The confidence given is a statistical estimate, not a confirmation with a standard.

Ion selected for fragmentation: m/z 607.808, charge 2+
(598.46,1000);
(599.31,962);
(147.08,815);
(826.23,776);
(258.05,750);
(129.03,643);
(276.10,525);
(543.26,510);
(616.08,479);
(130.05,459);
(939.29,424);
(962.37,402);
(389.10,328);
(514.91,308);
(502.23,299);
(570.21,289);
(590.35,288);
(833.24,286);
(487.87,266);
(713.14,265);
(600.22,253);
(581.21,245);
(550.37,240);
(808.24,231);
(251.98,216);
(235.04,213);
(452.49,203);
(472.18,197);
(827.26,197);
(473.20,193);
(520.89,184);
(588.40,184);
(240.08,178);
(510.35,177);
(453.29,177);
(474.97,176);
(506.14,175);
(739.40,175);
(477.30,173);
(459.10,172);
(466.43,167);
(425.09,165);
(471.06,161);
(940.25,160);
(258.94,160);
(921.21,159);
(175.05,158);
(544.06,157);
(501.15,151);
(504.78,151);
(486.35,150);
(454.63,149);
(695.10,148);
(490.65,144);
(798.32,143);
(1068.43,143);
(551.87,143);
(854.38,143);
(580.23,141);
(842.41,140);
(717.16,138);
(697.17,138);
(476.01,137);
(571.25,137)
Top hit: (+42.01)-EY(+79.97)AVKIIEK - medium, 65% / HLRT(+79.97)HTLEK - very low, 10% / something unlisted - very low, 25%
The fragments do not clearly separate these candidates.
Measured neutral mass: 1213.601 Da
Peak annotations (best match): y1-H2O = 129.03, y1 = 147.08, y2-H2O = 258.05, y2 = 276.10, y3 = 389.10, y4 = 502.23, precursor-H2O 2+ = 598.46, b5-H2O = 695.10, b5 = 713.14, b6-H2O = 808.24, b6 = 826.23, b6 isotope = 827.26, b7 = 939.29, b7 isotope = 940.25, b8 = 1068.43

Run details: The sample analysed here came from Mus musculus. Instrument: Orbitrap Fusion Lumos. Fragment tolerance: 0.5 m/z.